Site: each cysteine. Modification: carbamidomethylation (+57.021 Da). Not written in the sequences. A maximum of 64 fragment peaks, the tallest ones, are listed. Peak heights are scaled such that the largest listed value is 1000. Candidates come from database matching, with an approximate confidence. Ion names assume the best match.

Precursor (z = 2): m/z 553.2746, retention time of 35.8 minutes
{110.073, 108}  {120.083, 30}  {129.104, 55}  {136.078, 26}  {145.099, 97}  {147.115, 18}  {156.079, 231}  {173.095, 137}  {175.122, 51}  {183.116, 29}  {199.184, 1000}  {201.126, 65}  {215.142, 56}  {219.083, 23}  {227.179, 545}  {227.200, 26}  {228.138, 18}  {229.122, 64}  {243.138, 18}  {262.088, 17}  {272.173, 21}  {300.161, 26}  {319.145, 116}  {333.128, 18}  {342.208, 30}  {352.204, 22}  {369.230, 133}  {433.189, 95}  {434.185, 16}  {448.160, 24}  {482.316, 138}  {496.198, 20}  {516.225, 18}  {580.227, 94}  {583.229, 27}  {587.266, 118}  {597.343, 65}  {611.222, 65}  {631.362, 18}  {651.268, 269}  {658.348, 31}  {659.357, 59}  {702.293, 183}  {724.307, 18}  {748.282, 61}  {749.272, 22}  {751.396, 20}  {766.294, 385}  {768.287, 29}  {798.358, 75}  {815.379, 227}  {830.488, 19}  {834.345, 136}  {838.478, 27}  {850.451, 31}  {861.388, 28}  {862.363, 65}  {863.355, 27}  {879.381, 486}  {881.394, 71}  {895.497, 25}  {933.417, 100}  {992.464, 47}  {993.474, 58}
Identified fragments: y1 +H = 156.079, y2 +Y = 319.145, y3 +N = 433.189, y4 +M[Oxidation] = 580.227, y5 +A = 651.268, y6 +D = 766.294, y7 +L = 879.381, y8 +L = 992.464, b2 +LL = 227.179, y4-CH4SO = 516.225, y5-CH4SO = 587.266, y6-CH4SO = 702.293, y6-H2O = 748.282, y6-NH3 = 749.272, y7-CH4SO = 815.379, a2 = 199.184, internal-LD-CO = 201.126, internal-AM[Oxidation] = 219.083, internal-LD = 229.122, internal-M[Oxidation]N = 262.088, internal-LDA = 300.161, internal-AM[Oxidation]N = 333.128, internal-LLD = 342.208, internal-DAM[Oxidation]N = 448.160, H immonium = 110.073, Y immonium = 136.078, y8 isotope = 993.474
Sequence: LLLDAM[Oxidation]NYH
Probability correct: 0.99
Mods: oxidation on M6; Molecular formula: C49H76N12O15S; Backbone bonds with an ion: 8 of 8; Source protein: Kelch-like protein 14 (KLHL14, Q9P2G3); Position in protein: 293-301; Observed mass: 1104.535 Da

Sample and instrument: The analysed material came from Homo sapiens. Spectra were acquired by HCD fragmentation.